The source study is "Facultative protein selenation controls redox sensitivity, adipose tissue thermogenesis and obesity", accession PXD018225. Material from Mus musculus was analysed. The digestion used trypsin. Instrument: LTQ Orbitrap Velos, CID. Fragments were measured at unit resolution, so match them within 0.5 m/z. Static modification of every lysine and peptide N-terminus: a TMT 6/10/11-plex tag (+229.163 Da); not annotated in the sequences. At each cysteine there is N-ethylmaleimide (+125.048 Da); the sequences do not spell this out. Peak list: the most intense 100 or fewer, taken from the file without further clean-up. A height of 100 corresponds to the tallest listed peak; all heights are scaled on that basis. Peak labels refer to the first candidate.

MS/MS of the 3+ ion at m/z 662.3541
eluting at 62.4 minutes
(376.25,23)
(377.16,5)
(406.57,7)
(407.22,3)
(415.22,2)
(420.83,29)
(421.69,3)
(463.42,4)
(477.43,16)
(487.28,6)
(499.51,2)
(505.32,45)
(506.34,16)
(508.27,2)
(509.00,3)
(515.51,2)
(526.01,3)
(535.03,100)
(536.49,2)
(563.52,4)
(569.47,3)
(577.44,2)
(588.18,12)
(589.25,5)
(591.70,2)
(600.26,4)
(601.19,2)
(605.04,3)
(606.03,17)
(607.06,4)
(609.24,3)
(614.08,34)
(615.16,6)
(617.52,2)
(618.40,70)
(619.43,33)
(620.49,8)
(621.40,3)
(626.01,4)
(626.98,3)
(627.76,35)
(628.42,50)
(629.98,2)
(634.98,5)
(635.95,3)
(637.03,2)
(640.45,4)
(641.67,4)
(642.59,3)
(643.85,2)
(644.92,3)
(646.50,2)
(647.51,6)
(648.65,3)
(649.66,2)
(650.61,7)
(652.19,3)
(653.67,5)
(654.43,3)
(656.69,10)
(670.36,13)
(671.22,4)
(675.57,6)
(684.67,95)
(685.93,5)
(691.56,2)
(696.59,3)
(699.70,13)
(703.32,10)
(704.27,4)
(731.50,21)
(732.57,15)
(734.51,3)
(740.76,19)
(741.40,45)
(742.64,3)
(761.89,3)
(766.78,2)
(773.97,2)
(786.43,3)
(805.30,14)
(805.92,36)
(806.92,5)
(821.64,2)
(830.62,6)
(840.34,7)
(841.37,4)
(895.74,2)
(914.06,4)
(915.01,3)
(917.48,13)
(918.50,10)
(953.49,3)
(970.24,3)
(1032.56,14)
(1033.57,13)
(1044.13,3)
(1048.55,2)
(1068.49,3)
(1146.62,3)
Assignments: 376.25 [y(1)+], 505.32 [y(2)+], 618.40 [y(3)+], 731.50 [y(4)+], 917.48 [y(5)+], 1032.56 [y(6)+], 699.70 [y(9)++], 588.18 [b(3)+], 703.32 [b(4)+], 840.34 [b(5)+], 420.83 [b(5)++], 953.49 [b(6)+], 477.43 [b(6)++], 1068.49 [b(7)+], 535.03 [b(7)++], 627.76 [b(8)++], 684.67 [b(9)++], 740.76 [b(10)++], 805.30 [b(11)++], 487.28 [y(2)-H2O+], 656.69 [precursor-H2O+++], 377.16 [y(1)+ 13C], 506.34 [y(2)+ 13C], 589.25 [b(3)+ 13C], 619.43 [y(3)+ 13C], 704.27 [b(4)+ 13C], 841.37 [b(5)+ 13C]
Interpretation: DQDDHIDWLLEK
Conf.: 0.99
Molecular formula: C83[13C]8H139N19[15N]2O28; Monoisotopic mass: 1984.0308 Da; Share of listed intensity explained: 58%; Protein's organism: Mus musculus; Order not fixed by the main ion series: D1-D3